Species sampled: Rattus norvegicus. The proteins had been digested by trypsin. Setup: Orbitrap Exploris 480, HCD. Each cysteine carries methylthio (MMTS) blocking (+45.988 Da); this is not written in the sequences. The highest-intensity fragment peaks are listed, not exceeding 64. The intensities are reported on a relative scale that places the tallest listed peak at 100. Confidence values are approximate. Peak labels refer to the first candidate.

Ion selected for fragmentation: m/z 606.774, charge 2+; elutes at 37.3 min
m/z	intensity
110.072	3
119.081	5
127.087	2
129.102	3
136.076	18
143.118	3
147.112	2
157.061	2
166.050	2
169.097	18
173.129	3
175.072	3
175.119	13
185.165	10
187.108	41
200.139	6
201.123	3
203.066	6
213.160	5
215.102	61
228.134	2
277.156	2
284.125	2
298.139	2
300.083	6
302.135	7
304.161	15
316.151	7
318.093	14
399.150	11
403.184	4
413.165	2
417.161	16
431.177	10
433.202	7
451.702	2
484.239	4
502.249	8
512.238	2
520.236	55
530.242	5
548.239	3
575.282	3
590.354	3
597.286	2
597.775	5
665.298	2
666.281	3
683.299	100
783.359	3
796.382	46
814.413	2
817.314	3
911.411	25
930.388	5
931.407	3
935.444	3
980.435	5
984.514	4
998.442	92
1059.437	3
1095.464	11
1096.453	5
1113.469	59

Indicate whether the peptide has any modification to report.
No modification to report.

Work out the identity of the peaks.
{"683.299": "y(5)", "998.442": "y(8)", "215.102": "b(2)", "1113.469": "y(9)", "520.236": "y(4)", "796.382": "y(6)", "187.108": "a(2)", "911.411": "y(7)", "136.076": "imm(Y)", "417.161": "b(4)", "304.161": "y(2)", "318.093": "DSD internal", "175.119": "y(1)", "399.150": "b(4)-H2O", "1095.464": "y(9)-H2O", "431.177": "DSDL internal", "502.249": "a(5)", "302.135": "b(3)", "316.151": "SDL internal", "433.202": "y(3)", "203.066": "DS internal", "300.083": "DSD-H2O internal", "530.242": "b(5)", "980.435": "y(8)-H2O", "175.072": "DS-CO internal", "277.156": "LY internal", "512.238": "b(5)-H2O", "298.139": "SDL-H2O internal", "284.125": "b(3)-H2O"}

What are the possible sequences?
VDSDLYSEER (confidence 99%)

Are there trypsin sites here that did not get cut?
The peptide contains none.

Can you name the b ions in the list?
b2, b3, b4 and b5.

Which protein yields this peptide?
Interferon gamma inducible protein, isoform CRA_a (Ifi47, A6HDU9), residues 202 to 211.